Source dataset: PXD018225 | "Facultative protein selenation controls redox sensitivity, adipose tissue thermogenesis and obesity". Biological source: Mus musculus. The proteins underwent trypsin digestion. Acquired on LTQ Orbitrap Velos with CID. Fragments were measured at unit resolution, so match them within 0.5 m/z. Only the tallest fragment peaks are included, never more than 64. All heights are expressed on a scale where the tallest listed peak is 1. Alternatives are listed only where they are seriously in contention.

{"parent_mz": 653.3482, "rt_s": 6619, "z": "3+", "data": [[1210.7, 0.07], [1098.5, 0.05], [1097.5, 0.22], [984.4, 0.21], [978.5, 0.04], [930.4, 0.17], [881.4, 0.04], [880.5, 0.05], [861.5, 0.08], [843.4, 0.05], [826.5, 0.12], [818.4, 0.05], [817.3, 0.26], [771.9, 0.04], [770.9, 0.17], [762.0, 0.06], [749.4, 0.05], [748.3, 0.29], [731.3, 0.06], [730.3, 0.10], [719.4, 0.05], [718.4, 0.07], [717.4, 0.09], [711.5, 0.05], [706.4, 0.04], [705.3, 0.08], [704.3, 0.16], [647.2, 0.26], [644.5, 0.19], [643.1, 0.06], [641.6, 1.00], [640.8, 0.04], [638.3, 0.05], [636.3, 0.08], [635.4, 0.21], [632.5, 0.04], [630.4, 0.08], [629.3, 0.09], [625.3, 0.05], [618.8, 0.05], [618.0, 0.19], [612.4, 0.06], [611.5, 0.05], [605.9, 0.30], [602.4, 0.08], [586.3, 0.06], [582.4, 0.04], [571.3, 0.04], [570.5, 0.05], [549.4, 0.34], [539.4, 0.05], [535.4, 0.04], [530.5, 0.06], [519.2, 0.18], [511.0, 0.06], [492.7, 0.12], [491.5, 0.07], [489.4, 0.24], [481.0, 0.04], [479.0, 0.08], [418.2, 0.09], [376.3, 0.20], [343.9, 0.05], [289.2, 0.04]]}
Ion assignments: 289.2 (y2) | 418.2 (y3) | 519.2 (y4) | 647.2 (y5) | 748.3 (y6) | 861.5 (y7) | 641.6 (b4) | 984.4 (b6) | 1097.5 (b7) | 549.4 (b7²⁺) | 1210.7 (b8) | 605.9 (b8²⁺) | 770.9 (b11²⁺) | 629.3 (y5-H2O) | 730.3 (y6-H2O) | 826.5 (b12-H2O²⁺) | 749.4 (y6 iso1) | 1098.5 (b7 iso1)
Candidates, best first:
#1 (tmt)-LQGLC(nem)DLLTQTENR (0.99)
Modifications: a TMT 6/10/11-plex tag on the N-terminus and N-ethylmaleimide on C5
Chemical formula: C80[13C]4H141N22[15N]O28S
Mass error: +4.4 ppm
Cleavages seen: 8 of 13
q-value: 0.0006
Organism: Mus musculus
Measured neutral mass: 1957.023 Da
Order not fixed by the main ion series: L1-L4, C5-D6, N13-R14